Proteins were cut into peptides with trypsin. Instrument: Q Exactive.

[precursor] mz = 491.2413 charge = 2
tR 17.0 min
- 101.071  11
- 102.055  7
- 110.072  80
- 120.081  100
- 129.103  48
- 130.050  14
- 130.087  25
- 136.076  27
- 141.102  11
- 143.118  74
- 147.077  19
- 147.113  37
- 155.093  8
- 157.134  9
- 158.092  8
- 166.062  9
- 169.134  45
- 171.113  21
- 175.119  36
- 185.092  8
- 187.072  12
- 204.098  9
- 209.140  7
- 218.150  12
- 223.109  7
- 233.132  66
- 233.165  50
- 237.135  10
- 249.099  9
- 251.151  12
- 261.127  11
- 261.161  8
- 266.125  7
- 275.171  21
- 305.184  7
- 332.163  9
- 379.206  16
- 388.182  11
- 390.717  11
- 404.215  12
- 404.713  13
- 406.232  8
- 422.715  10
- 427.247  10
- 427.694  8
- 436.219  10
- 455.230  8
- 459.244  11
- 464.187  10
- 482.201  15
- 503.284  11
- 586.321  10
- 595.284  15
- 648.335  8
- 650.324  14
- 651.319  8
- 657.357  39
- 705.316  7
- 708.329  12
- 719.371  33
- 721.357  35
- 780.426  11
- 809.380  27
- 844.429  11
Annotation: 147.113: y1 | 218.150: y2 | 275.171: y3 | 404.215: y4 | 503.284: y5 | 650.324: y6 | 721.357: y7 | 261.127: b2 | 332.163: b3 | 129.103: y1-H2O | 130.087: y1-NH3 | 586.321: y6-CH4SO | 657.357: y7-CH4SO | 233.132: a2 | 459.244: p-CH4SO++ | 102.055: imm. E
Sequence: M[Oxidation]IAM[Oxidation]VEGAK, probability 0.99
Mods: oxidation on M1 and oxidation on M4 | Monoisotopic mass: 980.4671 Da | Mass error: +1.0 ppm | Explained intensity: 30% | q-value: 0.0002 | Precursor neutral mass: 980.468 Da | Order taken from the database: M1-I2